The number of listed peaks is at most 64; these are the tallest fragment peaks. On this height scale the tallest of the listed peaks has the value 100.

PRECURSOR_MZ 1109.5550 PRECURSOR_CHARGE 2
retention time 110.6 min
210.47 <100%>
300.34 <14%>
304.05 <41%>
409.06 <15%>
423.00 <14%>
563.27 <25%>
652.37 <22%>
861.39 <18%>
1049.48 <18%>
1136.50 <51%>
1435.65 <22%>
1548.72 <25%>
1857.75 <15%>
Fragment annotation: 563.27 = y5; 1049.48 = y10; 1136.50 = y11 +S; 1435.65 = y14 +DAI; 1548.72 = y15 +I; 652.37 = b7-H2O
Top hit: GLTLEGVIDAISSDGNLSEEAK
Estimated probability: 0.60
Could also be: none of these 0.40

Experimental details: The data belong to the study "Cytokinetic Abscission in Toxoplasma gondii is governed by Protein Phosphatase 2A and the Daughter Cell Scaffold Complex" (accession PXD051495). Sample from Toxoplasma gondii. Proteins were digested with trypsin. Acquired on Q Exactive HF.